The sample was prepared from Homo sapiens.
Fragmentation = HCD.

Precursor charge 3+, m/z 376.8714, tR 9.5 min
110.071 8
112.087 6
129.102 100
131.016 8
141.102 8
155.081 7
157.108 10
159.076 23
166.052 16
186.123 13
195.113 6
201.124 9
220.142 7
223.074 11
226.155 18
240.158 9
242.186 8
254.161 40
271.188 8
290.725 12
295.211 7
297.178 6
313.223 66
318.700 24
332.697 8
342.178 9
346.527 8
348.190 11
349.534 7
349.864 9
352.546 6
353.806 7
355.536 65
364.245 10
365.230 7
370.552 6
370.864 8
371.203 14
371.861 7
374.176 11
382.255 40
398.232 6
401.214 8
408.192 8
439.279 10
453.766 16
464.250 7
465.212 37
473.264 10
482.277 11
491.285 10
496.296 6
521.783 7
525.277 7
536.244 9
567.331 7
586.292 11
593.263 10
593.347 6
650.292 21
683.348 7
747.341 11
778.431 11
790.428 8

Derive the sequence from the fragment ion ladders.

Precursor (3+) at m/z 376.8714: neutral mass 1127.592 Da.

The y series goes from the C-terminus, and its starting value is water plus a proton (19.018):
y1 166.052: +147.034 = M(+15.99)
y2 223.074: +57.022 = G
y4 408.192: +185.118 = maybe G + K; order not shown
y5 465.212: +57.020 = G
y6 536.244: +71.032 = A
y(n) 650.292: +114.048 = a mass that would fit N, or G + G
y(n) 747.341: +97.049 = P
From the last y ion up to MH+: 381.26 = unidentified residues

b series (read from the N-terminus; start 1.007, a proton):
b2 254.161: +253.154 = maybe P + R; order not shown
b3 382.255: +128.094 = K
b(n) 593.347: +211.092 = maybe N + P; order not shown
b(n) 778.431: +185.084 = maybe A + N, or G + Q; order not shown
From the last b ion up to MH+ less water: 332.16 = unidentified residues

The complement of y 408.192 lies 57.02 from b 778.431: G
The complement of y 223.074 lies 128.10 from b 778.431: K

These steps get as far as {253.154}KP{114.048}AGGKGM(ox), leaving the gaps open.

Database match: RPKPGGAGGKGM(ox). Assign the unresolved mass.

The gap of 253.154 is RP, calculated 253.154.
The gap of 114.048 is GG, calculated 114.043.
The whole peptide comes to 1127.587 Da, against 1127.592 measured.

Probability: 99%
Ion assignments:
166.052 → y1
223.074 → y2
408.192 → y4
465.212 → y5
536.244 → y6
650.292 → y8
747.341 → y9
374.176 → y9²⁺
254.161 → b2
382.255 → b3
240.158 → b4²⁺
593.347 → b6
297.178 → b6²⁺
332.697 → b7²⁺
778.431 → b9
453.766 → b10²⁺
482.277 → b11²⁺
159.076 → y2-CH4SO
401.214 → y5-CH4SO
586.292 → y8-CH4SO
683.348 → y9-CH4SO
342.178 → y9-CH4SO²⁺
364.245 → b3-H2O
365.230 → b3-NH3
355.536 → precursor-CH4SO³⁺
370.864 → precursor-H2O³⁺
112.087 → imm. R-NH3